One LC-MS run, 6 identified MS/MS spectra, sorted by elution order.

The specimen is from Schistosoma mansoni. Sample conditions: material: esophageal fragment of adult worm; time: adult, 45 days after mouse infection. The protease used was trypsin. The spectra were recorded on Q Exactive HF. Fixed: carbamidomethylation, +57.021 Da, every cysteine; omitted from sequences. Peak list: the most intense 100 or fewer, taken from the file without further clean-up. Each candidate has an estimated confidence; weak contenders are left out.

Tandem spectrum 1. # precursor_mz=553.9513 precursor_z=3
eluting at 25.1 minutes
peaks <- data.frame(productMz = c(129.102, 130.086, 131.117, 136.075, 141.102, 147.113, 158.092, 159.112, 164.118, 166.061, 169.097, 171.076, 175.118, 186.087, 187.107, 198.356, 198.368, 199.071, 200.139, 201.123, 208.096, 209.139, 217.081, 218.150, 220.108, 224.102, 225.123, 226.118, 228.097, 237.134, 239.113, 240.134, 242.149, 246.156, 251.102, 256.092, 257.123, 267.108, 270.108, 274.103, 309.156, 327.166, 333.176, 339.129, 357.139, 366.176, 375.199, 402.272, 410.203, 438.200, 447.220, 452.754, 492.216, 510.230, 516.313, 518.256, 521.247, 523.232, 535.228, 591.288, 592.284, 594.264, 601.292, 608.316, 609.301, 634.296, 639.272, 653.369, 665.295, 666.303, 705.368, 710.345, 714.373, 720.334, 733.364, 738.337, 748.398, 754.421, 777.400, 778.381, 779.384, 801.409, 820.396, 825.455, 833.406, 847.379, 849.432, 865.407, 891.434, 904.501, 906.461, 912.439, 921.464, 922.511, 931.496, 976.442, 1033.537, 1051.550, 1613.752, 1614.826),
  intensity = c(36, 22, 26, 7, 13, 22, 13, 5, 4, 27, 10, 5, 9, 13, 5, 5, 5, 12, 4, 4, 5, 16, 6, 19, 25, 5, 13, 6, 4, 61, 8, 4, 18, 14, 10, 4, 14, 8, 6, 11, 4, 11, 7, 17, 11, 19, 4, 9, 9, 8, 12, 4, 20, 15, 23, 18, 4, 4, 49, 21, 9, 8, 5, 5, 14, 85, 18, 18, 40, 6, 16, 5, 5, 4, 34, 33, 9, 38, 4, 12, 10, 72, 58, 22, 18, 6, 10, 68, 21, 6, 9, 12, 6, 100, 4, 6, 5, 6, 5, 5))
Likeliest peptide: VHEGSVEPATHNALAK [0.99]
Precursor error: -3.3 ppm; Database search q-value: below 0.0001; Order not fixed by the main ion series: V1-H2, G4-S5, A13-L14
Peak assignments: 129.102: y1-H2O | 130.086: y1-NH3 | 147.113: y1 | 200.139: y2-H2O | 201.123: y2-NH3 | 209.139: a2 | 218.150: y2 | 237.134: b2 | 256.092: internal EGS-H2O | 274.103: internal EGS | 366.176: b3 | 402.272: y4 | 452.754: y9-H2O^2 | 492.216: b5-H2O | 510.230: b5 | 516.313: y5 | 521.247: internal PATHN | 591.288: b6-H2O | 592.284: internal PATHNA | 609.301: b6 | 653.369: y6 | 710.345: a7 | 720.334: b7-H2O | 738.337: b7 | 754.421: y7 | 825.455: y8 | 904.501: y9-H2O | 922.511: y9 | 1033.537: y10-H2O | 1051.550: y10
Probable second peptide in the scan: ESASVVCEAR [z=2] - 175.118: y1 | 217.081: b2 | 246.156: y2 | 375.199: y3 | 535.228: y4 | 634.296: y5 | 733.364: y6 | 820.396: y7 | 891.434: y8

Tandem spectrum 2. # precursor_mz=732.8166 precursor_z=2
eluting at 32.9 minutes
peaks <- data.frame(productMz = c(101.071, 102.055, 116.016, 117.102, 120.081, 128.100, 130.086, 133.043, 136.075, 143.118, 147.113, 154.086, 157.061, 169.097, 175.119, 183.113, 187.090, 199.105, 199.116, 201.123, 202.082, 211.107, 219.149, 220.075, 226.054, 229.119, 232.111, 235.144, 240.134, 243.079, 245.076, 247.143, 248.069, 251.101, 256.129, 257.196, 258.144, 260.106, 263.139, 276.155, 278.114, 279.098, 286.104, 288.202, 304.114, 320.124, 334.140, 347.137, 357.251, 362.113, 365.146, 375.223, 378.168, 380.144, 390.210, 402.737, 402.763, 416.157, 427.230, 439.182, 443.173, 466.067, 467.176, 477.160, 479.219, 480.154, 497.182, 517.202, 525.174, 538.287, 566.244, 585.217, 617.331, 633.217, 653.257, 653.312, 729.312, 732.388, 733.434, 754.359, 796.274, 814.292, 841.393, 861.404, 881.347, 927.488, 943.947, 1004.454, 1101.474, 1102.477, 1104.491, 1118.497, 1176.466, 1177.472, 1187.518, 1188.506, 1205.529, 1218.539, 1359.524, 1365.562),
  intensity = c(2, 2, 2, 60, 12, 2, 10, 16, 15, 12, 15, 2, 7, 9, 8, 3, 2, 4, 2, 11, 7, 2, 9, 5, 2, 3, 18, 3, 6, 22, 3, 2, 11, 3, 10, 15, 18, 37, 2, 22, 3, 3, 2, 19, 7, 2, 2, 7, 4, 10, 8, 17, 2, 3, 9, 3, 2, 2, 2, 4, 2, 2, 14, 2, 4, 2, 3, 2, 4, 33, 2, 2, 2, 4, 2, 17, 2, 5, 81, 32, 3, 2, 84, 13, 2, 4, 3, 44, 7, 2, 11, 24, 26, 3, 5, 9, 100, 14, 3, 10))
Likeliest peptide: VCSNYSTDYVEK [0.99]
Precursor error: -3.6 ppm; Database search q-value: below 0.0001; Order not fixed by the main ion series: none
Peak assignments: 102.055: immonium E | 130.086: y1-NH3 | 133.043: immonium C(cam) | 136.075: immonium Y | 147.113: y1 | 201.123: internal VE-CO | 202.082: internal SN | 211.107: internal VE-H2O | 220.075: internal CS-CO | 229.119: internal VE | 232.111: a2 | 235.144: internal YV-CO | 248.069: internal CS | 251.101: internal YS | 258.144: y2-H2O | 260.106: b2 | 263.139: internal YV | 276.155: y2 | 278.114: internal NY | 279.098: internal DY | 286.104: internal STD-H2O | 304.114: internal STD | 347.137: b3 | 362.113: internal CSN | 365.146: internal SNY | 375.223: y3 | 378.168: internal DYV | 380.144: internal TDY | 443.173: b4-H2O | 467.176: internal YSTD | 525.174: internal CSNY | 538.287: y4 | 653.312: y5 | 754.359: y6 | 841.393: y7 | 1004.454: y8 | 1101.474: y9-NH3 | 1102.477: y9-NH3+i | 1118.497: y9 | 1187.518: y10-H2O | 1188.506: y10-NH3 | 1205.529: y10 | 1365.562: y11
Probable second peptide in the scan: FVNNEEDNISAGR [z=2] - 175.119: y1 | 247.143: b2 | 390.210: y4 | 617.331: y6 | 861.404: y8 | 1104.491: y10 | 1218.539: y11

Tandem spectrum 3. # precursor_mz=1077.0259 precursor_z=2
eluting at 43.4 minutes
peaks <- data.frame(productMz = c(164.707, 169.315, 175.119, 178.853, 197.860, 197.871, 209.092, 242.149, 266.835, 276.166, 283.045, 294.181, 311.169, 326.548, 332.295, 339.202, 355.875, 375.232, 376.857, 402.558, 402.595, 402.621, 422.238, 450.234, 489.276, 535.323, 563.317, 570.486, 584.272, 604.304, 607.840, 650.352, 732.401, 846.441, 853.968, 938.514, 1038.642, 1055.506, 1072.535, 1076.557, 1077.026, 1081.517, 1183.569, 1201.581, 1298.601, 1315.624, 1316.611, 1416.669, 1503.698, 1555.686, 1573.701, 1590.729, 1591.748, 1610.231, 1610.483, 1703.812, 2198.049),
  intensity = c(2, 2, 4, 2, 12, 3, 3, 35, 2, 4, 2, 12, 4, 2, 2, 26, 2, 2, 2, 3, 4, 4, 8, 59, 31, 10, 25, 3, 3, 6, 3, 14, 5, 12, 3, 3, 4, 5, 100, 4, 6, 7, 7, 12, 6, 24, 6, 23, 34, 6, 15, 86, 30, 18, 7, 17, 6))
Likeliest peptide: [Gln->pyro-Glu]-QPIQISSTNEPENKDNVTR [0.99]
Precursor error: -1.1 ppm; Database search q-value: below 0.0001; Order not fixed by the main ion series: Q1-P2, I3-Q4, P11-E12
Peak assignments: 175.119: y1 | 209.092: b2 | 242.149: internal IQ | 276.166: y2 | 294.181: a3 | 339.202: internal PIQ | 375.232: y3 | 422.238: a4 | 450.234: b4 | 489.276: y4 | 535.323: a5 | 563.317: b5 | 604.304: y5 | 650.352: b6 | 732.401: y6 | 846.441: y7 | 1055.506: y9-NH3 | 1072.535: y9 | 1077.026: prec^2 | 1081.517: b10 | 1183.569: y10-H2O | 1201.581: y10 | 1298.601: y11-NH3 | 1315.624: y11 | 1416.669: y12 | 1503.698: y13 | 1573.701: y14-NH3 | 1590.729: y14 | 1703.812: y15

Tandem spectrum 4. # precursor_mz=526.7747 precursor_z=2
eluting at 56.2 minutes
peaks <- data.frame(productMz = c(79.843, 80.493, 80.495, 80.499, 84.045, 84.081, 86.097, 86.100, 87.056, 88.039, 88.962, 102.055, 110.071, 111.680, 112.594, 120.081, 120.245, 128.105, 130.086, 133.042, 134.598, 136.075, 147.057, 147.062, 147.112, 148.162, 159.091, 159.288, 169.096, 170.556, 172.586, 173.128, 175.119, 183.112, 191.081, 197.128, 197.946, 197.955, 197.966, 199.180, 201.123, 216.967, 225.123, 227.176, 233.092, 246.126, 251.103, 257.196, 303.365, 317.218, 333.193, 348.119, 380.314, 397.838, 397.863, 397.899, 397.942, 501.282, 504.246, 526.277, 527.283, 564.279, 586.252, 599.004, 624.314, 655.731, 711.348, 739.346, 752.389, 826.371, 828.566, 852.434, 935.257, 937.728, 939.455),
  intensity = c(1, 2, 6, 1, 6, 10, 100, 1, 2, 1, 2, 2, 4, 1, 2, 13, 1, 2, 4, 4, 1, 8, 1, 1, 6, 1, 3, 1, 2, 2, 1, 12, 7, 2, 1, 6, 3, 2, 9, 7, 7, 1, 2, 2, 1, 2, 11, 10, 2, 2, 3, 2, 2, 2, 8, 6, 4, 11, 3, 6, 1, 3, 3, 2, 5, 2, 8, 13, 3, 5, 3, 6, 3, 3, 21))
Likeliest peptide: ISIDCFGIK [0.99]
Precursor error: -2.2 ppm; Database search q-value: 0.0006; Order not fixed by the main ion series: C5-F6, G7-I8
Peak assignments: 84.081: immonium K-NH3 | 86.097: immonium L/I | 88.039: immonium D | 120.081: immonium F | 130.086: y1-NH3 | 133.042: immonium C(cam) | 147.112: y1 | 173.128: a2 | 183.112: b2-H2O | 201.123: b2 | 317.218: y3 | 624.314: y5 | 739.346: y6 | 852.434: y7 | 939.455: y8

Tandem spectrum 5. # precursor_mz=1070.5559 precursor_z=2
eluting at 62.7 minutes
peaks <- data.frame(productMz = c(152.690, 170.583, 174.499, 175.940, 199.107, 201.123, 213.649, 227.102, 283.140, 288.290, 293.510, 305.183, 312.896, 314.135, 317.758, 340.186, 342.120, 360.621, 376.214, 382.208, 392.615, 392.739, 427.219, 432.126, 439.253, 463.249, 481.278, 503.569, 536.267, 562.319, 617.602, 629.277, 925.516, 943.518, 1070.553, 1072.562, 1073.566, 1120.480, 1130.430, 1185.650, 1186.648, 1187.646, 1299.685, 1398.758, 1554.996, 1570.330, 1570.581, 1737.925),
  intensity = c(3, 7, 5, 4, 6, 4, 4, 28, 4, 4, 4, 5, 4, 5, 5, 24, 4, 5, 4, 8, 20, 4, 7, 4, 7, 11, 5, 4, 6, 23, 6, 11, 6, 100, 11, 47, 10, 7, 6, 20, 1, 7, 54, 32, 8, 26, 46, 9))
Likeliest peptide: SDISPELVNIEPNAVVSASAK [0.99]
Precursor error: -4.1 ppm; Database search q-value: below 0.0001; Order not fixed by the main ion series: S1-S4, P5-E6, P12-V15, S19-K21
Peak assignments: 199.107: internal PE-CO | 201.123: y2-NH3 | 227.102: internal PE | 283.140: internal PNA | 305.183: y3 | 314.135: internal SPE | 340.186: internal PEL | 376.214: y4 | 382.208: internal PNAV | 427.219: internal ISPE | 439.253: internal PELV | 463.249: y5 | 481.278: internal PNAVV | 562.319: y6 | 629.277: b6 | 925.516: y10-H2O | 943.518: y10 | 1070.553: prec^2 | 1072.562: y11 | 1073.566: y11+i | 1185.650: y12 | 1186.648: y12+i | 1299.685: y13 | 1398.758: y14 | 1737.925: y17

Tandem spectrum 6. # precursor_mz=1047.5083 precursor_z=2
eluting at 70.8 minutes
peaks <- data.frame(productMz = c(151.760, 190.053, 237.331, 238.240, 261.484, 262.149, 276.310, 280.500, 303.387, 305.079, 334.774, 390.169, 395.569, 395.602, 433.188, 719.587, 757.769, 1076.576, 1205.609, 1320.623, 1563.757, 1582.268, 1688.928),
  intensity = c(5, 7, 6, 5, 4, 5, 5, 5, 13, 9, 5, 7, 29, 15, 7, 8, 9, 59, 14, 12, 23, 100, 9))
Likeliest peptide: [Acetyl]-M[Oxidation]DLLDKDEPIFSIQESR [0.90]
Precursor error: +1.6 ppm; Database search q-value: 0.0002; Order not fixed by the main ion series: D5-K6, P9-E15, S16-R17
Peak assignments: 190.053: b1 | 262.149: y2 | 305.079: b2 | 390.169: a3 | 1076.576: y9 | 1205.609: y10 | 1320.623: y11 | 1563.757: y13